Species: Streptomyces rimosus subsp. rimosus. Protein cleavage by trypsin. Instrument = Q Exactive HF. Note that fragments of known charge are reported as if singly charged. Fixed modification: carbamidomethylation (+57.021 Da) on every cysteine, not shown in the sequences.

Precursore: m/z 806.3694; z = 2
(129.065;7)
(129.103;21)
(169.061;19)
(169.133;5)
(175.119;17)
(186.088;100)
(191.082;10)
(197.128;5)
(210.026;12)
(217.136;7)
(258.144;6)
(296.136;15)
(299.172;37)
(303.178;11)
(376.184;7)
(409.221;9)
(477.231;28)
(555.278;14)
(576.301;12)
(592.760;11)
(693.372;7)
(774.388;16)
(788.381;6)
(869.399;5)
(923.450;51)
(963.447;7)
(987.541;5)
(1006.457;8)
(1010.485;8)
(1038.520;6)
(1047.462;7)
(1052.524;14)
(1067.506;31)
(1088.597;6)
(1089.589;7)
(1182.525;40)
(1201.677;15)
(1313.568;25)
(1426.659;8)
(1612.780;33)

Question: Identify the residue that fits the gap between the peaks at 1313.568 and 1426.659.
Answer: The two peaks differ by 113.091; this matches leucine or isoleucine (L/I), residue mass 113.084.

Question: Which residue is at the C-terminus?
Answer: Residue: lysine (K).

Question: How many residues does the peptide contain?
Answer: Number of residues: 15.

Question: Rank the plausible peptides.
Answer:
  GQLMDGSPSYVTNDK | 99%

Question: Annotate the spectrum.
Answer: 129.103 = y_1-H2O, 169.061 = b_2-NH3, 186.088 = b_2, 299.172 = b_3, 376.184 = y_3, 477.231 = y_4, 576.301 = y_5, 923.450 = y_8, 1010.485 = y_9, 1067.506 = y_10, 1182.525 = y_11, 1313.568 = y_12, 1426.659 = y_13

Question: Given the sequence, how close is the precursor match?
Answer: Error -0.2 ppm vs. calculated m/z 806.3696.

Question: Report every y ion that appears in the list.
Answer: y3, y4, y5, y8, y9, y10, y11, y12 and y13.

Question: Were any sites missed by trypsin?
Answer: Zero.

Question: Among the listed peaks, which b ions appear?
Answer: b2 and b3.